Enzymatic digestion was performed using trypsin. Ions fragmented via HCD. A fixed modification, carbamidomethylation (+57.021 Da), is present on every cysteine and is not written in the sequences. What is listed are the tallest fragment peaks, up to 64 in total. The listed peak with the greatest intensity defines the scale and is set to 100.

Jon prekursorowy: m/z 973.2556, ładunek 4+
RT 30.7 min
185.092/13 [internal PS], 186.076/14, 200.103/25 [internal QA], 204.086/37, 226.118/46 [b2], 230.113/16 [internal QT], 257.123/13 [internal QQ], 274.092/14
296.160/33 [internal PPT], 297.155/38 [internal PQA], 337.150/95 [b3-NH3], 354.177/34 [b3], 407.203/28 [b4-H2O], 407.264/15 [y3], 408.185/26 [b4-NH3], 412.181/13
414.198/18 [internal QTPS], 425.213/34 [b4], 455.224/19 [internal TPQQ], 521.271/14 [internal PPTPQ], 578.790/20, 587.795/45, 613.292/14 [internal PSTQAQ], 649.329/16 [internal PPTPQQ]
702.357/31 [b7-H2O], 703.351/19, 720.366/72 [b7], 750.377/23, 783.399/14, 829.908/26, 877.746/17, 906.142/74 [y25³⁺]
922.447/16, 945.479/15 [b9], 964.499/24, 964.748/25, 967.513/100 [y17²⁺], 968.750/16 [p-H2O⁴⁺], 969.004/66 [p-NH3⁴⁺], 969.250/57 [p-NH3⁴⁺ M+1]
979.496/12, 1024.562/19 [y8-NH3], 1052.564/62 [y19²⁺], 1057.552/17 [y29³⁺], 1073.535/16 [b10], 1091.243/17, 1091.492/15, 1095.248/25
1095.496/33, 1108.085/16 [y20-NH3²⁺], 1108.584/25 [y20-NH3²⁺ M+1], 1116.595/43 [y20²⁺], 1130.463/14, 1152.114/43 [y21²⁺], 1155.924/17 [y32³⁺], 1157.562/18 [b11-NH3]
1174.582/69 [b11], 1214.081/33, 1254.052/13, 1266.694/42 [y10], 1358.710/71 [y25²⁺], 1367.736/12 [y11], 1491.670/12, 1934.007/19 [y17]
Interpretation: QPQAPPTPQQTPSTQAQGLPAQAQATPQHQQQLFLK [good]
Modifications: none
Error: +1.6 ppm
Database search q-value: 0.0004
Measured neutral mass: 3888.993 Da